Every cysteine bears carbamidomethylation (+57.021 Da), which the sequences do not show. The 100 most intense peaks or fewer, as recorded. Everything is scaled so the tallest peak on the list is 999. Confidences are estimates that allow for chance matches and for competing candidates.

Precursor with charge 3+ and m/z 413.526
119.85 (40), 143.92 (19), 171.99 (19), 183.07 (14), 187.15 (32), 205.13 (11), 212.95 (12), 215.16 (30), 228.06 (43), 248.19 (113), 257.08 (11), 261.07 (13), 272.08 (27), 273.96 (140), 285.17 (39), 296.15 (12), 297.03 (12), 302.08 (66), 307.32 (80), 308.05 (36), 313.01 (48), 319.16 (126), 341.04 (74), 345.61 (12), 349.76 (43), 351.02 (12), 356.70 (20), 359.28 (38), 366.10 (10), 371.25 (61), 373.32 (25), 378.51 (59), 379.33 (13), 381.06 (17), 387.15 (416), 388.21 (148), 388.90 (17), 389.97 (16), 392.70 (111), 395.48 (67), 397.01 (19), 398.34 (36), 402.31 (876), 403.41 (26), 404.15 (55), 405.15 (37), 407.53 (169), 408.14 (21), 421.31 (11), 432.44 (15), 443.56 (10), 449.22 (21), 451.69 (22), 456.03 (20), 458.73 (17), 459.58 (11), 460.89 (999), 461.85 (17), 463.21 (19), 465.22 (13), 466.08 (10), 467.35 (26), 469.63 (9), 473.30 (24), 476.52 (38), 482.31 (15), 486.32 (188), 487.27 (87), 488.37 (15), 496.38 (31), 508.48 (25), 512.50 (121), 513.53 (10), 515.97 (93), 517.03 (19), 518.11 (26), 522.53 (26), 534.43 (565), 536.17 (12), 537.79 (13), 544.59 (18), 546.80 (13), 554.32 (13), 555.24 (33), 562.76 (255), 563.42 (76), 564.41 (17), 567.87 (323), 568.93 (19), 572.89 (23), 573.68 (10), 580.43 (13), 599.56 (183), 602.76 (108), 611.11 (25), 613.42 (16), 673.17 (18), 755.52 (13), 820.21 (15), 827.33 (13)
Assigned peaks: {"460.89": "y7++", "534.43": "y8++", "387.15": "y6++", "562.76": "y9++", "407.53": "p-H2O+++", "319.16": "b3", "248.19": "y2", "307.32": "y5++", "359.28": "y3-H2O", "496.38": "b8++", "449.22": "b4-NH3"}
Peptide call: NGFFCHVETK
ID confidence: confident
Chemical formula: C55H79N15O16S | Matched intensity: 40% | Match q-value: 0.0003 | Species: Acetobacterium wieringae | Observed mass: 1237.556 Da | Order not fixed by the main ion series: H6-E8, T9-K10

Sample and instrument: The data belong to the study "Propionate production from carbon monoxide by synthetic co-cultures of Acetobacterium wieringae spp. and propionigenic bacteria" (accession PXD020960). Species in the dataset: Acetobacterium wieringae and Anaerotignum neopropionicum DSM 3847. Conditions of this sample: strain: Acetobacterium wieringae strain JM + Anaerotignum neopropionicum DSM 3847; material: cell pellet; treatment: carbon monoxide with 20 mM acetate; medium: basal medium with 1 mM formate, 0.1 g/L yeast extract, 20 mM acetate, CO/N2/CO2 (50:30:20) headspace; time: day 4; extract: SDS lysate, in-gel trypsin digest; fraction: gel slice 1. Peptides were generated by digestion with trypsin. These are CID spectra acquired on LTQ Orbitrap. Fragment tolerance: 0.5 m/z.